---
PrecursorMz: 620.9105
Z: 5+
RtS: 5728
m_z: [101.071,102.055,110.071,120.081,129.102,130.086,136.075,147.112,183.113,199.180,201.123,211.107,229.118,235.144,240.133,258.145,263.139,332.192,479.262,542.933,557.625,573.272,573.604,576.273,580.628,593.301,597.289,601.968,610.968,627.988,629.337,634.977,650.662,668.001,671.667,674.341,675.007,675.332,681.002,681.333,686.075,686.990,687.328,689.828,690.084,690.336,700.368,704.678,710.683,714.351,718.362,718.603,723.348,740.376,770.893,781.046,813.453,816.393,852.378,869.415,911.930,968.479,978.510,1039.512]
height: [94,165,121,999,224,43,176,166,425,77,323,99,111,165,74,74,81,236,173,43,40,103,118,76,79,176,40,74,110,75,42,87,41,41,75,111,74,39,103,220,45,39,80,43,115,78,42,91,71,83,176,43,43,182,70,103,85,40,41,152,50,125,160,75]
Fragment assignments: 147.112 -> y1 +K, 332.192 -> y3 +GQ, 479.262 -> y4 +F, 240.133 -> y4++, 593.301 -> y5 +N, 740.376 -> y6 +F, 869.415 -> y7 +E, 968.479 -> y8 +V, 1039.512 -> y9 +A, 576.273 -> y14+++, 687.328 -> y17+++ +PHV, 229.118 -> b2 +EV, 129.102 -> y1-H2O, 130.086 -> y1-NH3, 258.145 -> y2-NH3, 723.348 -> y6-NH3, 852.378 -> y7-NH3, 211.107 -> b2-H2O, 629.337 -> b11-H2O++, 102.055 -> a1, 201.123 -> a2, 101.071 -> immonium Q, 110.071 -> immonium H, 120.081 -> immonium F, 136.075 -> immonium Y
Ranking: {"EVLADRPLFPHVLC[+57.0215]HNYAVEFNFGQK": "90%"}
Modifications: carbamidomethylation on C14; Calculated monoisotopic mass: 3099.5389 Da; Precursor mass error: -7.3 ppm; Share of listed intensity explained: 53%; Bond coverage: 11 of 25; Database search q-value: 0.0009; Source protein: Heterogeneous nuclear ribonucleoprotein U (Hnrnpu, Q8C290); Protein positions: 413-438; Observed mass: 3099.516 Da

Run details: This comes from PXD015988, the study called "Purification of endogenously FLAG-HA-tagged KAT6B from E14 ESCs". Organism: Mus musculus. The protease here was trypsin. The fragmentation method was HCD, and the measurements were made on Orbitrap Fusion Lumos.